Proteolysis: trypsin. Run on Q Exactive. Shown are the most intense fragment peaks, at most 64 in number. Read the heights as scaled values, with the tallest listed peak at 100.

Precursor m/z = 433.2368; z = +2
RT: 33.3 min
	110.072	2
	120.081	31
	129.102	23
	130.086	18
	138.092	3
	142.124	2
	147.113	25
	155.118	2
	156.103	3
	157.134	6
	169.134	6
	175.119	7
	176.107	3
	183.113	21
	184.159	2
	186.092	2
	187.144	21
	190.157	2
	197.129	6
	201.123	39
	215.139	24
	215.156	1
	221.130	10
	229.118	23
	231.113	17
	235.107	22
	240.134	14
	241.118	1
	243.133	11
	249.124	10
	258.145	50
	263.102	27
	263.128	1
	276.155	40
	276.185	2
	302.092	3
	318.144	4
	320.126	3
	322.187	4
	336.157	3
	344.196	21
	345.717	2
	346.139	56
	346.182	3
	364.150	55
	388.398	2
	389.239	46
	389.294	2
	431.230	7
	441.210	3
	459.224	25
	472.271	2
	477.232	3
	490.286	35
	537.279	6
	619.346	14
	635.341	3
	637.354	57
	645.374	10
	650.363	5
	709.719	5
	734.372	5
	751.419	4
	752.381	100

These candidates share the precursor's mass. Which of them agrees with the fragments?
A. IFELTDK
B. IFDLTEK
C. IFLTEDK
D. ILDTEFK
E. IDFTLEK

E fits best.

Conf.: almost certain, 99%
Peak assignments:
752.38 → y6
637.35 → y5
346.14 → DFT-18 internal
364.15 → DFT internal
258.15 → y2-18
389.24 → y3
276.16 → y2
201.12 → a2
490.29 → y4
120.08 → F immonium
263.10 → DF internal
147.11 → y1
459.22 → b4-18
215.14 → TL internal
229.12 → b2
129.10 → y1-18
235.11 → DF-28 internal
187.14 → TL-28 internal
130.09 → y1-17
231.11 → FT-18 internal
619.35 → y5-18
243.13 → LE internal
249.12 → FT internal
221.13 → FT-28 internal
197.13 → TL-18 internal
734.37 → y6-18
477.23 → b4
472.27 → y4-18